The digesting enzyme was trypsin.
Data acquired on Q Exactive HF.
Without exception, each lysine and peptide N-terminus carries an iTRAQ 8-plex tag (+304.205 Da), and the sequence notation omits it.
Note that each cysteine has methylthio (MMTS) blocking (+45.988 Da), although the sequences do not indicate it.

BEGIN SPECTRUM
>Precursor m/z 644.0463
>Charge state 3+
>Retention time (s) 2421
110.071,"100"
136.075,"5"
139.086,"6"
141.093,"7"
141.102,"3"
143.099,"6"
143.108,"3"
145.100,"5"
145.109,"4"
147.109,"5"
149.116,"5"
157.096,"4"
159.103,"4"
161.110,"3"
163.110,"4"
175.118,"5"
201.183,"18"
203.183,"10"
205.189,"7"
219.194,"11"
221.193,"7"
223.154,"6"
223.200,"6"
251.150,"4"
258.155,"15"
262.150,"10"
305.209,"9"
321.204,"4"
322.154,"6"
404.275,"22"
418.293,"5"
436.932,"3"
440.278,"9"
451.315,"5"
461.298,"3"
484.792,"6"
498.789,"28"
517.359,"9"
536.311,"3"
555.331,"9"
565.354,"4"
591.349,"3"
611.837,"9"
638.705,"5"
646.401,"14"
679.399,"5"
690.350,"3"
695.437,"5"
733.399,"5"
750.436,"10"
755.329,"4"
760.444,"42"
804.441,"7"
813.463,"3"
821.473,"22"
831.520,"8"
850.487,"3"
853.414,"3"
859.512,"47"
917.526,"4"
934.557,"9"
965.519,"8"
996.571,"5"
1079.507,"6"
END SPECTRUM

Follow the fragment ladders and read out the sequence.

Precursor at m/z 644.0463 and 3+, hence neutral mass 1929.117 Da.

y series, read from the C-terminus, beginning at water plus a proton (19.018):
y2 565.354: +546.336 = a gap (could be K(+304.21) + N, in either order)
y3 679.399: +114.045 = N
y4 750.436: +71.037 = A
y5 821.473: +71.037 = A
y6 934.557: +113.084 = L/I
Interval from the last y ion to the full peptide (MH+): 995.57 = a gap (residues unknown)

b series, N-terminal residue first, counted from a proton (1.007):
b1 404.275: +403.268 = V with the terminal +304.21
b2 517.359: +113.084 = L/I
b3 646.401: +129.042 = E
b4 760.444: +114.043 = N
b5 859.512: +99.068 = V
b6 996.571: +137.059 = H

Result: VLENVHLAAN<546.336>, incomplete where a mass is shown. Each L may be isoleucine.

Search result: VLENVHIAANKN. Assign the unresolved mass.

546.336: K(+304.21)N, 546.343 by calculation
The peptide's calculated mass is 1929.126 Da.

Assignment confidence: 99%
Ion assignments: 110.071 (imm H), 223.154 (internal HI-CO), 251.150 (internal HI), 305.209 (cleaved tag), 404.275 (b1), 498.789 (b6^2), 517.359 (b2), 536.311 (y7^2), 555.331 (b7^2), 565.354 (y2), 646.401 (b3), 679.399 (y3), 750.436 (y4), 760.444 (b4), 804.441 (y5-NH3), 821.473 (y5), 831.520 (a5), 859.512 (b5), 917.526 (y6-NH3), 934.557 (y6), 996.571 (b6)